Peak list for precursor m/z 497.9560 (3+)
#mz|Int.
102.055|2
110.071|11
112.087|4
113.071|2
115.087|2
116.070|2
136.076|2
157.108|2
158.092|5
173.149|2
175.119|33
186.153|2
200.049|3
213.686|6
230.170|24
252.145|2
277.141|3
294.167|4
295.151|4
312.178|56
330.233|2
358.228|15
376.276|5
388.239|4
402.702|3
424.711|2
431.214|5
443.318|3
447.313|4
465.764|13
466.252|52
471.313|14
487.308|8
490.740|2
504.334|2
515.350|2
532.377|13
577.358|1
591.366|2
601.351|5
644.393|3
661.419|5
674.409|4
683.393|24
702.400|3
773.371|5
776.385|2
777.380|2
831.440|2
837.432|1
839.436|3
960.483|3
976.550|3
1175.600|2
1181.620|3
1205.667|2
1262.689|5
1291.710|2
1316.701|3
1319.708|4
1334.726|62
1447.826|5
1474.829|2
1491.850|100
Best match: [TMT6plex]-GTVNTEEK[TMT6plex]R
Assignment confidence: 99%
Other candidates: nothing close
Mods: a TMT 6/10/11-plex tag on the N-terminus and a TMT 6/10/11-plex tag on K8
Formula: C57[13C]8H112N16[15N]2O21
Explained intensity: 38%
Order not shown by the fragments: none
Explained peaks:
imm. E	102.055
imm. R-NH3	112.087
y1-H2O+	157.108
y1-NH3+	158.092
y1+	175.119
tag ion	230.170
b2+	388.239
b3+	487.308
y2-NH3+	515.350
y2+	532.377
b4+	601.351
y3-NH3+	644.393
y3+	661.419
b5+	702.400
b6+	831.440
b7+	960.483
y8+	1205.667
prec+	1491.850

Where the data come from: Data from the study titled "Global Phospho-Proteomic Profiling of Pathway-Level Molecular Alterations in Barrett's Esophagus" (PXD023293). Organism: Homo sapiens. Biopsies lysed in 8 M urea, homogenized, reduced/alkylated, trypsin digested, TMT-11plex labelled and pooled; offline reverse-phase fractionation (discovery cohort); TiO2 phosphopeptide enrichment; Easy nLC 1200 nanoflow LC on Q Exactive HF-X, HCD; MaxQuant search. Sample details: material: esophageal biopsy; multiplexed: Barrett's esophagus, paired adjacent normal and non-Barrett's control biopsies. Proteins were digested with trypsin. Measured on Q Exactive HF-X. The peak lists were processed by MaxQuant, which moves fragments of known charge to their 1+ m/z.